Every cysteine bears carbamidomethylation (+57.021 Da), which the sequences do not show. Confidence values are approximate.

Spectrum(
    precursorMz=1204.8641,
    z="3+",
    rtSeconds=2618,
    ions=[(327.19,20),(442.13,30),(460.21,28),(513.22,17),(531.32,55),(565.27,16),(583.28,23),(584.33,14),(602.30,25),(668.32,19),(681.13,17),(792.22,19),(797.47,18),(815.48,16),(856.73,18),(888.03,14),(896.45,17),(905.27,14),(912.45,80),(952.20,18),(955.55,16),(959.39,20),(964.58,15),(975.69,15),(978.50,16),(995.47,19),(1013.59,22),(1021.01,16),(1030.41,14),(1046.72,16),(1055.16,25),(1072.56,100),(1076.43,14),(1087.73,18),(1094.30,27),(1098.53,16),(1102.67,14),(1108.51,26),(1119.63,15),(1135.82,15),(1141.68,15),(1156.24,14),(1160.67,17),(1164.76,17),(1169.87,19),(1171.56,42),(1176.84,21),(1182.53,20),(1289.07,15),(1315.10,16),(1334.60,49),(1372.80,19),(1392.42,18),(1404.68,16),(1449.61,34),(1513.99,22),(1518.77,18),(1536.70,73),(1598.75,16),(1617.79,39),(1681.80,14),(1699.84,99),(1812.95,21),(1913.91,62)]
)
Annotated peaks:
668.32: y5
815.48: y6
912.45: y7
1072.56: y8
1171.56: y9
1334.60: y10
1449.61: y11
1536.70: y12
1812.95: y14
460.21: b4
531.32: b5
602.30: b6
797.47: y6-H2O
1518.77: y12-H2O
442.13: b4-H2O
513.22: b5-H2O
327.19: b3-H2O or y3-H2O
1681.80: y13-H2O or b17-H2O
1699.84: y13 or b17
1913.91: y15 or b19
Best match: (ac)-SNTDAADAPTPDATESITIYSDYVCPFCYLGR, probability 90%
Modified residues: acetylation on the N-terminus | Molecular formula: C156H230N38O57S2 | Calculated monoisotopic mass: 3611.5708 Da | Error: -0.1 ppm | Intensity explained: 51% | Bond coverage: 12 of 31 | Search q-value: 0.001 | Residues the ladder does not order: S1-D4, D7-T18, I19-Y20, C28-R32

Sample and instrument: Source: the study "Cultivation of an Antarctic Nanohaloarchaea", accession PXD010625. Experimental condition: run type: fraction series; organism: Candidatus Nanohaloarchaeum antarcticus with Halorubrum lacusprofundi (enrichment co-culture); material: cells (whole cell protein extract); extract: SDS-PAGE gel slice, in-gel trypsin digest; fraction: gel slice below 52 kDa. The digesting enzyme was trypsin. The instrument in this experiment was Orbitrap Fusion Lumos. MS2 resolution: low (0.5 m/z tolerance).